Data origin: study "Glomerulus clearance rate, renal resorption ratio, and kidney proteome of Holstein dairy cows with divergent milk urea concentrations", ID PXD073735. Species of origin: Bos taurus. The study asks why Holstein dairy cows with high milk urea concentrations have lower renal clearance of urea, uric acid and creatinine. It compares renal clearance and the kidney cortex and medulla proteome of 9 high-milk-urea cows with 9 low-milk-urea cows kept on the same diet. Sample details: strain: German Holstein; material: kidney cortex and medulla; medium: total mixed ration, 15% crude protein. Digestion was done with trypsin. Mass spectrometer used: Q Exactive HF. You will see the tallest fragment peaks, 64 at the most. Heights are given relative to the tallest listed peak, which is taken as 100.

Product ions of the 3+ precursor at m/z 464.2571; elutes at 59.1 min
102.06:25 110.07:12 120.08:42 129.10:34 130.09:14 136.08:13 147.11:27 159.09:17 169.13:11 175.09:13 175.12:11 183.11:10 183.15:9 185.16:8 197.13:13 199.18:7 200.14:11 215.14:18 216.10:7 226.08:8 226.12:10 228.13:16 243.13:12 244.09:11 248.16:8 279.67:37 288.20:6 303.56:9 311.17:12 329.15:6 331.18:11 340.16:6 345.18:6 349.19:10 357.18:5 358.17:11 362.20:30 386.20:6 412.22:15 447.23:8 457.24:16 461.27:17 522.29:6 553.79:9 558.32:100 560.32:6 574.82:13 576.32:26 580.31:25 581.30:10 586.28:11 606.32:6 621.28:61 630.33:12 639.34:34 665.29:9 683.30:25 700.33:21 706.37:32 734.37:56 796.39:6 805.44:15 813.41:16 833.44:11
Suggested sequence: IENLELVPVNTK + a sodium ion in place of a proton (+21.982 Da) (site open)
How sure: very likely
What each peak is: 102.06 is immonium E, 129.10 is y1-18, 130.09 is y1-17, 147.11 is y1, 169.13 is int. VP-28, 197.13 is int. VP, 200.14 is int. NL-28, 215.14 is a2, 216.10 is int. NT, 226.08 is int. EN-18, 228.13 is int. NL, 243.13 is b2, 244.09 is int. EN, 248.16 is y2, 279.67 is y5^2, 311.17 is int. PVN, 340.16 is b3-17, 345.18 is y3-17, 357.18 is b3, 362.20 is y3, 412.22 is int. PVNT, 461.27 is y4, 558.32 is y5, 574.82 is y10^2, 621.28 is b5, 630.33 is y11-18^2, 639.34 is y11^2, 706.37 is a6, 734.37 is b6, 805.44 is a7, 833.44 is b7